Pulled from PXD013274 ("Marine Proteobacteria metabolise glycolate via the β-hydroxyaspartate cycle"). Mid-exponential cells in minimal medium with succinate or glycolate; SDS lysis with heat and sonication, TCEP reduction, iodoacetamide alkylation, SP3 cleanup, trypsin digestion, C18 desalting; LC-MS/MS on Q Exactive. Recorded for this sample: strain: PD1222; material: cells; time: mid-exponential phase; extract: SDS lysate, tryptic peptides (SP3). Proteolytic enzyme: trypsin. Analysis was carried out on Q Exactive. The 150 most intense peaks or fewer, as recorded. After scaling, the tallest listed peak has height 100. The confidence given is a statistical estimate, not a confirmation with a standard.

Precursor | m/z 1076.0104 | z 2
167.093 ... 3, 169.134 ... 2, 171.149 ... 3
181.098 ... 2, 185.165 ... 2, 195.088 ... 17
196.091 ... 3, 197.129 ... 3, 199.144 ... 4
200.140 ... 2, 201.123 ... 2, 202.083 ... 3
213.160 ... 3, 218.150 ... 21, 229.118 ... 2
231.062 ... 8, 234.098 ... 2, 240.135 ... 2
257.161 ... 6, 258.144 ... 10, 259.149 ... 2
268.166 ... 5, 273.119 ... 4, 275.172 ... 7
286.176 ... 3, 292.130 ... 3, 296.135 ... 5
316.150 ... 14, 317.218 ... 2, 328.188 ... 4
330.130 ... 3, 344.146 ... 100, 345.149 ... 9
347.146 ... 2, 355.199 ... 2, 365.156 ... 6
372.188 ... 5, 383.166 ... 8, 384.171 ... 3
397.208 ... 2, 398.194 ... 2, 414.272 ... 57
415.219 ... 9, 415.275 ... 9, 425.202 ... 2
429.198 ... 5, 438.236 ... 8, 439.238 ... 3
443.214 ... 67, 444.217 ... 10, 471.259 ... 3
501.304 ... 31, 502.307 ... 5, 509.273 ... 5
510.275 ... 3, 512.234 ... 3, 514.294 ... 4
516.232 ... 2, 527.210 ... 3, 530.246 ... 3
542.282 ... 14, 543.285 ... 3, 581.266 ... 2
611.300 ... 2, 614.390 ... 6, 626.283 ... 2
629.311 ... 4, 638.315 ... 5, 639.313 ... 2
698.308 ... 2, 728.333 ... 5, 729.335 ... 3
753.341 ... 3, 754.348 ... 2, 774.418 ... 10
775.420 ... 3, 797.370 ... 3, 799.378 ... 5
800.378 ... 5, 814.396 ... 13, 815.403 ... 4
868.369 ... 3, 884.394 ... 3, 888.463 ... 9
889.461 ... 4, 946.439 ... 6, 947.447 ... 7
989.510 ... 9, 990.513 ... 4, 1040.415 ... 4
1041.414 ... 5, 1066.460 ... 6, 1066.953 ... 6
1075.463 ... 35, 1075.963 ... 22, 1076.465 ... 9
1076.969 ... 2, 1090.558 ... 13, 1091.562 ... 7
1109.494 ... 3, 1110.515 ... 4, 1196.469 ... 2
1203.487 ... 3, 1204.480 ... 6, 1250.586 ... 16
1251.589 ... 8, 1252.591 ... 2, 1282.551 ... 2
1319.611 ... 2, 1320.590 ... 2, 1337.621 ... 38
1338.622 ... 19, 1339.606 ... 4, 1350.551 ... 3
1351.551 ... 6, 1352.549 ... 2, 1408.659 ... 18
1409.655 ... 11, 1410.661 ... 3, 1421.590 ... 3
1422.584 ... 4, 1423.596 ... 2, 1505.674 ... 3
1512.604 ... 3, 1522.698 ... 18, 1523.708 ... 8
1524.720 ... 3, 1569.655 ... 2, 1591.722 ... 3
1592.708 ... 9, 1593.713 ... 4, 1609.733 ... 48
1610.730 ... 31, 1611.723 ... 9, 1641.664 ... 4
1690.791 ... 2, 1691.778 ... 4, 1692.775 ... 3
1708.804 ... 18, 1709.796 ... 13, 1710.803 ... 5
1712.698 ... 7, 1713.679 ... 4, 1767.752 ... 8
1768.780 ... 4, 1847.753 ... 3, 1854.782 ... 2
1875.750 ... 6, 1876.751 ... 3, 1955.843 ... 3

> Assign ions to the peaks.
* 169.134 = int PV-28
* 171.149 = int VV-28
* 185.165 = int IV-28
* 197.129 = int PV
* 199.144 = int VV
* 200.140 = y2-18
* 201.123 = y2-17
* 202.083 = int SN
* 213.160 = int IV
* 218.150 = y2
* 229.118 = int DI
* 231.062 = b2
* 268.166 = int PVA
* 273.119 = int SNA
* 286.176 = int VVS
* 316.150 = a3
* 317.218 = y3
* 328.188 = int DIV
* 344.146 = b3
* 345.149 = b3 13C
* 355.199 = int SPVA
* 372.188 = int VSNA
* 414.272 = y4
* 415.219 = a4
* 415.275 = y4 13C
* 425.202 = b4-18
* 443.214 = b4
* 444.217 = b4 13C
* 501.304 = y5
* 502.307 = y5 13C
* 542.282 = b5
* 543.285 = b5 13C
* 611.300 = b6-18
* 614.390 = y6
* 629.311 = b6
* 753.341 = y14-17^2
* 774.418 = y7
* 775.420 = y7 13C
* 797.370 = b8-17
* 814.396 = b8
* 815.403 = b8 13C
* 884.394 = b9-17
* 888.463 = y8
* 889.461 = y8 13C
* 989.510 = y9
* 990.513 = y9 13C
* 1090.558 = y10
* 1091.562 = y10 13C
* 1250.586 = y11
* 1251.589 = y11 13C
* 1252.591 = y11 13C2
* 1319.611 = y12-18
* 1320.590 = y12-17
* 1337.621 = y12
* 1338.622 = y12 13C
* 1408.659 = y13
* 1409.655 = y13 13C
* 1410.661 = y13 13C2
* 1505.674 = y14-17
* 1522.698 = y14
* 1523.708 = y14 13C
* 1524.720 = y14 13C2
* 1591.722 = y15-18
* 1592.708 = y15-17
* 1593.713 = y15-17 13C
* 1609.733 = y15
* 1610.730 = y15 13C
* 1611.723 = y15 13C2
* 1690.791 = y16-18
* 1691.778 = y16-17
* 1692.775 = y16-17 13C
* 1708.804 = y16
* 1709.796 = y16 13C
* 1710.803 = y16 13C2

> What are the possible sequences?
#1 DDIVVSNASC[Carbamidomethyl]TTNC[Carbamidomethyl]LSPVAK 0.99
Looks chimeric with: HGTSPTFAFYGDDDEAYQK/2 at m/z 1074.96, with b2 195.088, y2 275.172, b3 296.135, b4 383.166, y3 438.236, y4 509.273, b6 581.266, y5 638.315, b7 728.333, b8 799.378, y7 868.369, b9 946.439, y9 1040.415, y10 1203.487, y11 1350.551, y12 1421.590